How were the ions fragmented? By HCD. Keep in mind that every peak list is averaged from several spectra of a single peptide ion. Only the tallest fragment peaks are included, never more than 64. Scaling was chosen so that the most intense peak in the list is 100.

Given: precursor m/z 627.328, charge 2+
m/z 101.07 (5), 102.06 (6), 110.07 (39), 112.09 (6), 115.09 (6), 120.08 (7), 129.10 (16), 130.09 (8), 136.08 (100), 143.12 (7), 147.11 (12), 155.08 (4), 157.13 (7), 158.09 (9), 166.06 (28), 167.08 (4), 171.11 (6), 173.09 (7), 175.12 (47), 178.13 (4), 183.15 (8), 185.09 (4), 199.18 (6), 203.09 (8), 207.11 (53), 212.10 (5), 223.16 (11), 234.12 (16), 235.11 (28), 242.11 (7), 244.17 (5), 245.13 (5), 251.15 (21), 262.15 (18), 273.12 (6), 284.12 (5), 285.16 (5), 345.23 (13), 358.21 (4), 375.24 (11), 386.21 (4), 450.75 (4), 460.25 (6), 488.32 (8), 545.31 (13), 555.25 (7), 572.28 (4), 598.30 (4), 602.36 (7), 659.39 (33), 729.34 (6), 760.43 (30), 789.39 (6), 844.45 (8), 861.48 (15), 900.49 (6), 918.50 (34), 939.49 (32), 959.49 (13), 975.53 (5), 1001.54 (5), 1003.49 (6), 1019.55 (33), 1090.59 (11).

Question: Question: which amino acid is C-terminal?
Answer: Residue: arginine (R).

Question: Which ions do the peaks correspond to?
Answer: 112.09 [Imm-R-NH3], 136.08 [Imm-Y], 155.08 [AT-H2O internal], 158.09 [y1-NH3], 173.09 [AT internal], 175.12 [y1], 207.11 [a2], 235.11 [b2], 245.13 [y2-NH3], 262.15 [y2], 273.12 [TGN internal], 285.16 [GNL internal], 358.21 [y3-NH3], 375.24 [y3], 386.21 [TGNL internal], 450.75 [y9-H2O++], 488.32 [y4], 602.36 [y5], 659.39 [y6], 760.43 [y7], 844.45 [y8-NH3], 861.48 [y8], 900.49 [y9-H2O], 918.50 [y9], 1001.54 [y10-H2O], 1019.55 [y10], 1090.59 [y11]

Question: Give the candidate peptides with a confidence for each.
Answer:
- YATGTTGNLISR	99%

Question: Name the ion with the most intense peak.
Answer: The peak at m/z 136.08 is the ion Imm-Y, which here means the immonium ion of tyrosine.

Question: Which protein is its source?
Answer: Methylglyoxal synthase (mgsA, P0A731), residues 43 to 54.

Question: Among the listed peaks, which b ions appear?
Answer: b2.